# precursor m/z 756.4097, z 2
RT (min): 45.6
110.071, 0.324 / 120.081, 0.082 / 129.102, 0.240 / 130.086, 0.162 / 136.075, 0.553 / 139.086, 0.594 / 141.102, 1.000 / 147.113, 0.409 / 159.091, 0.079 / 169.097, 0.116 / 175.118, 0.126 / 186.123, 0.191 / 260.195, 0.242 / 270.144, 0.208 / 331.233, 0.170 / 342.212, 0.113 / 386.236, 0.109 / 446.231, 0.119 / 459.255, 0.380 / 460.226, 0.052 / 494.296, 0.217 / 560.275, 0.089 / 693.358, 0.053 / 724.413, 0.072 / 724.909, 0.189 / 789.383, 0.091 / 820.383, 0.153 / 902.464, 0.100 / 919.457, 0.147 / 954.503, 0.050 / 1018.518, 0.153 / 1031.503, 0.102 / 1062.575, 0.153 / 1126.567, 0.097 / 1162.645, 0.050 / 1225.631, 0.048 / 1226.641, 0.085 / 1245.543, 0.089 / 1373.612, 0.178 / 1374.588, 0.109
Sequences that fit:
1. K[Carbamidomethyl]TVTAM[Oxidation]DVVYALK, likely
2. [Carbamidomethyl]-KTVTAM[Oxidation]DVVYALK, unlikely
Too few site-determining ions to place the modification firmly.
Protein's organism: Homo sapiens
Fragment matches for the first candidate: 129.102 is y1-H2O | 130.086 is y1-NH3 | 136.075 is Imm-Y | 147.113 is y1 | 260.195 is y2 | 270.144 is b2-NH3 | 331.233 is y3 | 386.236 is b3 | 460.226 is b8++ | 494.296 is y4 | 820.383 is b7 | 919.457 is b8 | 954.503 is y8 | 1018.518 is b9 | 1062.575 is y10-CH4SO | 1126.567 is y10 | 1225.631 is y11

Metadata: The material is from Homo sapiens. Protein cleavage by trypsin. Instrument: Q Exactive, HCD.